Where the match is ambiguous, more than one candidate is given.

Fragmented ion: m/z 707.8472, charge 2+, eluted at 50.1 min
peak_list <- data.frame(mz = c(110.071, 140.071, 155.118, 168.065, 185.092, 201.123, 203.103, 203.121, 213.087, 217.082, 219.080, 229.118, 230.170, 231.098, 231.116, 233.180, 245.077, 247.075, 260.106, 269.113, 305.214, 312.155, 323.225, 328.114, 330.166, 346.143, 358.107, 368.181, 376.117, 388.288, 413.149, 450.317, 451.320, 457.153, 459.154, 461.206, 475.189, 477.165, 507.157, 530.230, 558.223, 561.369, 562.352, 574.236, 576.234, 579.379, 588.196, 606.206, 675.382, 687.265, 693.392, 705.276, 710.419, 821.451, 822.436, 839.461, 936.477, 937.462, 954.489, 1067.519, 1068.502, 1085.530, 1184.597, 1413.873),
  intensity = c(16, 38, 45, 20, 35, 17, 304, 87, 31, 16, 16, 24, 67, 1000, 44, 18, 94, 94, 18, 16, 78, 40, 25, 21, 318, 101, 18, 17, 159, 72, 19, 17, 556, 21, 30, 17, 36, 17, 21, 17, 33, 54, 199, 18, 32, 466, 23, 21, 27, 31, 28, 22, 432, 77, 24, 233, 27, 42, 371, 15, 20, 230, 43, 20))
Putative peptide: TEVMDEMQK(+304.21)
P(correct): 99%
Modifications: a TMTpro tag on K9
Elemental formula: C52[13C]7H100N12[15N]2O21S2
Calculated monoisotopic mass: 1413.6804 Da
Error: -0.4 ppm
Matched intensity: 90%
Cleavages seen: 7 of 8
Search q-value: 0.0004
Fragment assignments: 201.123 = int(EV-CO), 203.103 = a2, 203.121 = int(VM-CO), 213.087 = b2-H2O, 217.082 = int(DE-CO), 219.080 = int(MD-CO), 229.118 = int(EV), 231.098 = b2, 231.116 = int(VM), 245.077 = int(DE), 247.075 = int(MD), 260.106 = int(MQ), 305.214 = tag ion, 312.155 = b3-H2O, 330.166 = b3, 346.143 = int(VMD), 358.107 = int(MDE-H2O), 376.117 = int(MDE), 451.320 = y1, 461.206 = b4, 475.189 = int(EVMD), 507.157 = int(MDEM), 558.223 = b5-H2O, 561.369 = y2-H2O, 562.352 = y2-NH3, 576.234 = b5, 579.379 = y2, 687.265 = b6-H2O, 693.392 = y3-NH3, 705.276 = b6, 710.419 = y3, 821.451 = y4-H2O, 822.436 = y4-NH3, 839.461 = y4, 936.477 = y5-H2O, 937.462 = y5-NH3, 954.489 = y5, 1067.519 = y6-H2O, 1068.502 = y6-NH3, 1085.530 = y6, 1184.597 = y7

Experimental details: Origin (species): Rattus norvegicus. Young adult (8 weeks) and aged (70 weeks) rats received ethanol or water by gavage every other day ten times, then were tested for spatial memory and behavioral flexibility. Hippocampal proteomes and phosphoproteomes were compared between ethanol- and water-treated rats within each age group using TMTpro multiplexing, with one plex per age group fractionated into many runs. Digestion protease: trypsin. Instrument: Q Exactive HF.